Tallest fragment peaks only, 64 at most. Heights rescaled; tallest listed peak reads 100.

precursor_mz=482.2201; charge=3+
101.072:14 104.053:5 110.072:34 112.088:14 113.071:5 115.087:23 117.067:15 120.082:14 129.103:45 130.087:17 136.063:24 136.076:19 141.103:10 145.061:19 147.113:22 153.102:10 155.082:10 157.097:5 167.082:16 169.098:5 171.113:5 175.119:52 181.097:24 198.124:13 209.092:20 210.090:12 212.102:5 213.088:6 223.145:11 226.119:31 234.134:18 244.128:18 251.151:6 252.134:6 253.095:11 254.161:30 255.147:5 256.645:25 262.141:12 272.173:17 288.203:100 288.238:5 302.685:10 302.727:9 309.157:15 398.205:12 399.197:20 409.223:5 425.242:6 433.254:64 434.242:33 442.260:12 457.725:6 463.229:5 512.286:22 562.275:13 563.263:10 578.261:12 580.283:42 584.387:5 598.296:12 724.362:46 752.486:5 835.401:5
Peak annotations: imm. Q at 101.07 | imm. H at 110.07 | a2 at 117.07 | y1-H2O at 129.10 | y1-NH3 at 130.09 | b2 at 145.06 | y1 at 147.11 | b3-H2O at 226.12 | b3 at 244.13 | y4 2+ at 256.65 | y2 at 262.14 | b5-H3PO4 at 398.21 | y3 at 399.20 | internal PDLH at 463.23 | y4 at 512.29 | internal PDLHD at 578.26 | y6 at 724.36 | b9-H3PO4 at 835.40
Sequences that fit: {"SGVAT(ph)PQPDLHDK": "95%", "S(ph)GVATPQPDLHDK": "5%"}
Too few site-determining ions to place the modification firmly.
Modified residues: phosphorylation on T5; Formula: C58H94N17O24P; Bond coverage: 7 of 12; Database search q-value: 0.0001; From protein: non-specific serine/threonine protein kinase (stk-10, V5IQP2); Neutral mass: 1443.638 Da

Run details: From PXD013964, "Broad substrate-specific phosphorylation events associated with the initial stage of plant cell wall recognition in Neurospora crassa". Sampled organism(s): Neurospora crassa. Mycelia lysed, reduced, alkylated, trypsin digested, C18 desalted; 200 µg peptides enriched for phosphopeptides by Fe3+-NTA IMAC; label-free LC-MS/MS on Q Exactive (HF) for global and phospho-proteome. Experimental condition: strain: FGSC 2489; genotype: wild type; medium: Vogel's salts, pre-grown on 2% sucrose; treatment: glucomannodextrins; dose: 2 mM; time: 2 minute; extract: IMAC phosphopeptide enrichment. The peptides result from digestion with trypsin.